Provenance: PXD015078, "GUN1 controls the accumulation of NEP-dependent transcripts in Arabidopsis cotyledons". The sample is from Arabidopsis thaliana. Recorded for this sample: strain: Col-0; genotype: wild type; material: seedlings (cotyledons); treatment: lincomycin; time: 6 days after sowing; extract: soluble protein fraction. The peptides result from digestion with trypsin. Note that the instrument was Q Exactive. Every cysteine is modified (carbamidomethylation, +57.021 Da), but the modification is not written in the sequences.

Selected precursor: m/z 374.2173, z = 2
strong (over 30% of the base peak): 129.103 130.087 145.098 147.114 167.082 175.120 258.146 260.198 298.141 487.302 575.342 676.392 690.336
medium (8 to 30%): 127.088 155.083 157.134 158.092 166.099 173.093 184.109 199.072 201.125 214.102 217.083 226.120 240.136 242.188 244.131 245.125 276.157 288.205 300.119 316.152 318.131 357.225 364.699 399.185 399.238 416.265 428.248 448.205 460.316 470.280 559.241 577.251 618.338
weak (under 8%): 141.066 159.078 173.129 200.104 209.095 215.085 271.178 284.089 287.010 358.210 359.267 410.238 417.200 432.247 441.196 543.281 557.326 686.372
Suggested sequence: ATDTVIK (secure)
Modified residues: none | Precursor mass error: +3.5 ppm | Backbone bonds with an ion: 6 of 6 | Precursor neutral mass: 746.420 Da | Stretches of unproven order: none
Labelled peaks: 147.114 y1; 260.198 y2; 359.267 y3; 460.316 y4; 575.342 y5; 676.392 y6; 173.093 b2; 129.103 y1-H2O; 130.087 y1-NH3; 242.188 y2-H2O; 155.083 b2-H2O; 145.098 a2; 298.141 int(DTV-H2O); 300.119 int(TDT-H2O); 316.152 int(DTV); 318.131 int(TDT); 417.200 int(TDTV)